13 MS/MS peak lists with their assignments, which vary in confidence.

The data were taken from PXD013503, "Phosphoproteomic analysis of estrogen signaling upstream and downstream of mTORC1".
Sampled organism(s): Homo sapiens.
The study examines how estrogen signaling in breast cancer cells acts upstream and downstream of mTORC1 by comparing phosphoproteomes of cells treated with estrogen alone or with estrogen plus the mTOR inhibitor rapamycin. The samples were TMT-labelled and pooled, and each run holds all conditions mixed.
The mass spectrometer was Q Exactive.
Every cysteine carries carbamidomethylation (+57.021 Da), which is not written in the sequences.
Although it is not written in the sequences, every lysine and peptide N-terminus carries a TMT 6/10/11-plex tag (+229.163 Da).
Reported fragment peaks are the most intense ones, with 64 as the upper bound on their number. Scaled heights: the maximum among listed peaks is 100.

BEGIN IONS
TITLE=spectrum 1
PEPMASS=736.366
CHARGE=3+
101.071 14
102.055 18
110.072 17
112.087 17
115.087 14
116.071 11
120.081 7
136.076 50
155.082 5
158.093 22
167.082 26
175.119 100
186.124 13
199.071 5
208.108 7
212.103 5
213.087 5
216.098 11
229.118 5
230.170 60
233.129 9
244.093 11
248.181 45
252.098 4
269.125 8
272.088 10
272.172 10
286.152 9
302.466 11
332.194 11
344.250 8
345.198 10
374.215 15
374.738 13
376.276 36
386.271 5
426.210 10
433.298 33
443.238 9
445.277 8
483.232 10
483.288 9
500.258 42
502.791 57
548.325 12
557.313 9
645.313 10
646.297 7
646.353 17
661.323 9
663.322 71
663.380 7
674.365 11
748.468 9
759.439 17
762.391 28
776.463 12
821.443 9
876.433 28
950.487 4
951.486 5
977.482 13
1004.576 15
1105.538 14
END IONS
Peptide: RNYILDQTNVYGS(+79.97)AQR (high, 99%)
Peak identities: y1 +R 175.119, y3 +AQ 374.215, b1 +R 386.271, b3 +NY 663.380, b3 2+ 332.194, b4 +I 776.463, b5 2+ +L 445.277, b6 +D 1004.576, b6 2+ 502.791, b9 2+ +QTN 674.365, y1-NH3 158.093, y2-NH3 286.152, y4-H3PO4 443.238, y5-H3PO4 500.258, y6-H3PO4 663.322, y7-H3PO4 762.391, y8-H3PO4 876.433, y9-H3PO4 977.482, y10-H3PO4 1105.538, b2-NH3 483.288, b3-NH3 646.353, b4-NH3 759.439, a4 748.468, TN internal 216.098, LD internal 229.118, DQ internal 244.093, immonium Q 101.071, immonium R-NH3 112.087, immonium Y 136.076, intact tag 230.170

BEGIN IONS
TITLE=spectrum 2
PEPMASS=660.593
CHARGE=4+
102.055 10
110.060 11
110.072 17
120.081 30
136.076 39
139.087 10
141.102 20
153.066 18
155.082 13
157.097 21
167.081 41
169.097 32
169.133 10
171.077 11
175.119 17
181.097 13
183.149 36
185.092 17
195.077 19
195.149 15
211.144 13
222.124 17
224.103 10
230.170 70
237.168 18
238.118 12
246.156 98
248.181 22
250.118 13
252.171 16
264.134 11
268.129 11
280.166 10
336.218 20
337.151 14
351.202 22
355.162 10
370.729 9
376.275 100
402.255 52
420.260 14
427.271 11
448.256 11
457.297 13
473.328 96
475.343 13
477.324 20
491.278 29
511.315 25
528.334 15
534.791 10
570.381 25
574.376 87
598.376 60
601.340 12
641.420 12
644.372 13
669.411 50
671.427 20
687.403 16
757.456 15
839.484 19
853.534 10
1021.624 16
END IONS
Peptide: unknown

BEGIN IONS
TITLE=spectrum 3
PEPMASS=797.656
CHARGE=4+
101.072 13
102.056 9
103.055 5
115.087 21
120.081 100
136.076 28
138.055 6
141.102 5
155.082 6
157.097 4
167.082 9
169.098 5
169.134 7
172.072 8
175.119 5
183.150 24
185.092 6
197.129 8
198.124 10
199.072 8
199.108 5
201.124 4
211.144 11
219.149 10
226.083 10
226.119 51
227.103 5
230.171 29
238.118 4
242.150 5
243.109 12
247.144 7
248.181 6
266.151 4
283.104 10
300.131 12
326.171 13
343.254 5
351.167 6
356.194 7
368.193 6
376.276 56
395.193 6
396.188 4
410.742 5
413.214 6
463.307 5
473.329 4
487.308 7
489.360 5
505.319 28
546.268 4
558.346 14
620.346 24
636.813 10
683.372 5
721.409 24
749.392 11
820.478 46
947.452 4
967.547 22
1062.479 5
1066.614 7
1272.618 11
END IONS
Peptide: INTYVFVGNQLIPQPLDS(+79.97)EEDEK at M+1 (high, 98%)
Peak identities: y1 +K 376.276, y2 +E 505.319, y3 +D 620.346, y4 +E 749.392, b1 +I 343.254, b3 +NT 558.346, b4 +Y 721.409, b5 +V 820.478, b6 +F 967.547, b7 +V 1066.614, y2-H2O 487.308, y6-H3PO4 947.452, y7-H3PO4 1062.479, y9-H3PO4 1272.618, y9-H3PO4 2+ 636.813, VG internal 157.097, GN internal 172.072, IP-CO internal 183.150, PQ-CO internal 198.124, IP internal 211.144, VF-CO internal 219.149, PQ internal 226.119, QL internal 242.150, NQ internal 243.109, VF internal 247.144, GNQ internal 300.131, PLD internal 326.171, NQL internal 356.194, GNQL internal 413.214, immonium Q 101.072, immonium E 102.056, immonium F 120.081, immonium Y 136.076, intact tag 230.171

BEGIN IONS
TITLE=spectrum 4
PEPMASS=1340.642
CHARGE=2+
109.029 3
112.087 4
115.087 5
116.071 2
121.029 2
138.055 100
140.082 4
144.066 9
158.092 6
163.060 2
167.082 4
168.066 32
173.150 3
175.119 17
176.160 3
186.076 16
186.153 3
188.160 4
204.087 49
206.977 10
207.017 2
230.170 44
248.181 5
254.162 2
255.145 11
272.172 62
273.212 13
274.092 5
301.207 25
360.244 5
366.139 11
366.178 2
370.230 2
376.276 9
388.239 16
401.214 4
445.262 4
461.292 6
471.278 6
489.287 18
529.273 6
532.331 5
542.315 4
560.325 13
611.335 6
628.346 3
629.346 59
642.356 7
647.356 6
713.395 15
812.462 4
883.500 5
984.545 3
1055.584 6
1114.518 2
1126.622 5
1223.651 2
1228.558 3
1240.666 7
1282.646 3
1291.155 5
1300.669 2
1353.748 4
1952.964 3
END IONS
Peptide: not identified

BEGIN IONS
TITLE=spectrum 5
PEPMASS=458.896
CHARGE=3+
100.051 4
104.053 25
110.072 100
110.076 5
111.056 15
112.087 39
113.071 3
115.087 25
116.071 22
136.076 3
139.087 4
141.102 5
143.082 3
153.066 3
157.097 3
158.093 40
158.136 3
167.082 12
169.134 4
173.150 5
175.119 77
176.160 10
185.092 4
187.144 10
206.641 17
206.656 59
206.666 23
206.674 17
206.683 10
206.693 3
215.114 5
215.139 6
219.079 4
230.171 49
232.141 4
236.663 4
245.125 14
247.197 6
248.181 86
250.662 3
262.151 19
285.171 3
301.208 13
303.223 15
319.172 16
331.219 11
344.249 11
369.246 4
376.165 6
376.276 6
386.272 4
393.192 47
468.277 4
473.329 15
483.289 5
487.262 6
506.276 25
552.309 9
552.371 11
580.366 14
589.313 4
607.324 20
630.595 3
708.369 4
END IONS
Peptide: RNS(+79.97)TTIMSR (fairly high, 95%)
Peak identities: y1 +R 175.119, y2 +S 262.151, y3 +M 393.192, y4 +I 506.276, y5 +T 607.324, y6 +T 708.369, b1 +R 386.272, b2 2+ +N 250.662, y1-NH3 158.093, y2-NH3 245.125, y3-NH3 376.165, y5-H2O 589.313, b2-NH3 483.289, b3-H3PO4 2+ 285.171, immonium M 104.053, immonium R-NH3 112.087, intact tag 230.171

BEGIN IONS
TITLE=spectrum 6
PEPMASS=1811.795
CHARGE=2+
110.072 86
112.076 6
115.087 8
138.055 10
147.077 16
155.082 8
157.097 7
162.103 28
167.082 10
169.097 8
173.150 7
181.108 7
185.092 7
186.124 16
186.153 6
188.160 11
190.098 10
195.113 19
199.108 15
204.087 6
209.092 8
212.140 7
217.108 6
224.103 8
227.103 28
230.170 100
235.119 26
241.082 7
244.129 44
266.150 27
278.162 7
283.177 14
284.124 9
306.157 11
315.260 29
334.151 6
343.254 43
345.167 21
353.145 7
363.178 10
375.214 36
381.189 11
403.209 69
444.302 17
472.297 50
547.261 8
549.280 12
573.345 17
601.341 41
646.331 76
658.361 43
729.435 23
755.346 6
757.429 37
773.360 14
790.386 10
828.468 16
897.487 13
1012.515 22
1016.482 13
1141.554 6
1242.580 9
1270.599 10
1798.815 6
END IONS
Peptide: no peptide assigned

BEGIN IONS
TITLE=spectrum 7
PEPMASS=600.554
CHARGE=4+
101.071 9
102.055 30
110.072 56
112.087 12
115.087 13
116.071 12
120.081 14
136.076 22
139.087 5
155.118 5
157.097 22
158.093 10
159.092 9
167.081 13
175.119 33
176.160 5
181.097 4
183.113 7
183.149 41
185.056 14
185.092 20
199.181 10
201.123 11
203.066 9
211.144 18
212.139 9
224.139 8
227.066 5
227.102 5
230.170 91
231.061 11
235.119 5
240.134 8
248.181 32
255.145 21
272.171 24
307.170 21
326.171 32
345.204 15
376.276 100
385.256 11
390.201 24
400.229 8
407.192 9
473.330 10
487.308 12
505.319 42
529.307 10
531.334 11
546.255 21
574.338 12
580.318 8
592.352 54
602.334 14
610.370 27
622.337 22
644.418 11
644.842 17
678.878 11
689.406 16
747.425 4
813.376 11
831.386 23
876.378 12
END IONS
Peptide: no reliable match

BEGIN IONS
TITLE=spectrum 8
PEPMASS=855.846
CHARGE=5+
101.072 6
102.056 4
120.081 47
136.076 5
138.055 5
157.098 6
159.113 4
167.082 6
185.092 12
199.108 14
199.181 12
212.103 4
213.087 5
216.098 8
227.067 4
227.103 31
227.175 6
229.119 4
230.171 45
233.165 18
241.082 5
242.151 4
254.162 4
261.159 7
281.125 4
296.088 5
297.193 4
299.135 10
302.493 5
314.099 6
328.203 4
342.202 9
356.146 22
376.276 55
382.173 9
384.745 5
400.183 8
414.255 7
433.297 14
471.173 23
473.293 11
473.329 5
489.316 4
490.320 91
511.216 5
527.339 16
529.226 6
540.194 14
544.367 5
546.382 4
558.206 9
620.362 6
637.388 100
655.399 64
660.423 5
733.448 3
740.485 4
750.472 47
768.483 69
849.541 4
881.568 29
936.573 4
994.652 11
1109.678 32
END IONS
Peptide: none found

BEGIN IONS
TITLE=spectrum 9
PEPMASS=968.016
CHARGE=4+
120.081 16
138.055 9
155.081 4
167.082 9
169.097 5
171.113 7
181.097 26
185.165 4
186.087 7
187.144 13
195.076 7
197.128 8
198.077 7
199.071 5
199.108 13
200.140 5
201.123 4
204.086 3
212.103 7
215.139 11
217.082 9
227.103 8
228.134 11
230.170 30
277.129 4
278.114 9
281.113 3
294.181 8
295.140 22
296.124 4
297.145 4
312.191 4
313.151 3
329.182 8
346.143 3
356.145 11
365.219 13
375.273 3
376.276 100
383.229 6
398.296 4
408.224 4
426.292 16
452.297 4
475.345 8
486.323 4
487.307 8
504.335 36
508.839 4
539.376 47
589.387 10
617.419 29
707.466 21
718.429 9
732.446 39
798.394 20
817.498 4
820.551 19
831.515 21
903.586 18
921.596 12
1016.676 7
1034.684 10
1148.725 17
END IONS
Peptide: unidentified

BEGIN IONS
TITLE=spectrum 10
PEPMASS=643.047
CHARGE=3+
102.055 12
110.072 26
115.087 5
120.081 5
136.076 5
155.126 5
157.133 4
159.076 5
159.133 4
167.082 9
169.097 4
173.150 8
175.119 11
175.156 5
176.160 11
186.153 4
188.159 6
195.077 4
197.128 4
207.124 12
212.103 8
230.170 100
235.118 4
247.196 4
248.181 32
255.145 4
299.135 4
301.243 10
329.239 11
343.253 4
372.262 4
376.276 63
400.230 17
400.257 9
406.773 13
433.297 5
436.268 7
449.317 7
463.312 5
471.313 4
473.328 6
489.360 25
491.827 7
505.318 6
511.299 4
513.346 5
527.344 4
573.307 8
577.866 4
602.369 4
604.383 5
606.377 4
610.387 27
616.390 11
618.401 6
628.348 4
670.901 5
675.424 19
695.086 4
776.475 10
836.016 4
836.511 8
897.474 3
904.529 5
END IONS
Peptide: VKGS(+79.97)LGATGEIK (high, 99%)
Peak identities: y1 +K 376.276, y2 +I 489.360, y3 +E 618.401, y4 +G 675.424, y5 +T 776.475, y7 +GA 904.529, b1 +V 329.239, b3 2+ +KG 372.262, b4-H3PO4 2+ 406.773, b5-H3PO4 2+ 463.312, b6-H3PO4 2+ 491.827, b7-H3PO4 2+ 527.344, b8-H3PO4 2+ 577.866, b9-H3PO4 2+ 606.377, b10-H3PO4 2+ 670.901, a1 301.243, parent-H3PO4 3+ 610.387, immonium E 102.055, intact tag 230.170

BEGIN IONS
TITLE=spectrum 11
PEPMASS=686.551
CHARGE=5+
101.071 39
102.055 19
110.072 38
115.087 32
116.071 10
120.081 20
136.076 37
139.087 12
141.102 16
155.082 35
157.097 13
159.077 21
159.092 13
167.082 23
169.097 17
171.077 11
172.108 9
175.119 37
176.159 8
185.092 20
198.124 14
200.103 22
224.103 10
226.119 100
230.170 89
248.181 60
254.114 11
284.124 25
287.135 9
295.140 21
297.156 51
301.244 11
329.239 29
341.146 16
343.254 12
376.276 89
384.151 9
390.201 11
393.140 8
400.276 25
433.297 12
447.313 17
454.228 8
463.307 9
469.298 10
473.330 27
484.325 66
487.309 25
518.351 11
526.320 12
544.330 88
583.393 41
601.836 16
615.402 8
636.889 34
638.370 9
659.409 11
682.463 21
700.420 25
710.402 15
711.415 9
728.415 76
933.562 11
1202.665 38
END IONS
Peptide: no reliable match

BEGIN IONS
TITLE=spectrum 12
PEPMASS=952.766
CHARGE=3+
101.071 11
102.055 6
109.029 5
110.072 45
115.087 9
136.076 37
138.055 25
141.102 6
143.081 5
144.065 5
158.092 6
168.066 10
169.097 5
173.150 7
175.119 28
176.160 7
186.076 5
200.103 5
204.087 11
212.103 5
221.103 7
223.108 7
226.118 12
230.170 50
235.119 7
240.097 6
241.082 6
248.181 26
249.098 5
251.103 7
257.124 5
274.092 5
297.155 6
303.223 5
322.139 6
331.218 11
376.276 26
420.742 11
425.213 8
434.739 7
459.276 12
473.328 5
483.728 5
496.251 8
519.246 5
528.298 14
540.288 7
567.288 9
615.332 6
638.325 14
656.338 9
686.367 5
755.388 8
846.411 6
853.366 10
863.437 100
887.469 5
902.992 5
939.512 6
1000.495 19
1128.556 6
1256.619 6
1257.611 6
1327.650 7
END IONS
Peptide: unidentified

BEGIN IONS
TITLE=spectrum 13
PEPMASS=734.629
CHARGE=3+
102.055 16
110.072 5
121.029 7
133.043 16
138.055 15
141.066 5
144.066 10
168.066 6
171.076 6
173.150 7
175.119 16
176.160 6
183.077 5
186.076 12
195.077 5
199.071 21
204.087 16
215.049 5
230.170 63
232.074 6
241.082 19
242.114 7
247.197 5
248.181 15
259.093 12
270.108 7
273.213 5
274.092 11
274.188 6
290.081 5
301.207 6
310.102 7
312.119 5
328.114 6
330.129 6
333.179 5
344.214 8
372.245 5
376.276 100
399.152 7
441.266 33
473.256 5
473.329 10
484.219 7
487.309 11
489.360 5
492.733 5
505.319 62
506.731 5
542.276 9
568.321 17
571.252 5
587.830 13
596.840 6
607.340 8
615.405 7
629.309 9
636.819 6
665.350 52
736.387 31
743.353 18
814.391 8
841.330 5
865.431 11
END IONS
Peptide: NES(+79.97)SNAS(+79.97)EEEACEK (medium, 75%); else NESS(+79.97)NAS(+79.97)EEEACEK (very low, 20%)
Peak identities, taking the likeliest candidate: y1 +K 376.276, y2 +E 505.319, y3 +C 665.350, y3 2+ 333.179, y4 +A 736.387, y5 +E 865.431, b1 +N 344.214, b2 +E 473.256, b5 +S(+79.97)SN 841.330, y2-H2O 487.309, b3-H3PO4 542.276, b4-H3PO4 629.309, b5-H3PO4 743.353, b6-H3PO4 814.391, EEA-H2O internal 312.119, EEA internal 330.129, immonium E 102.055, immonium C(cam) 133.043, intact tag 230.170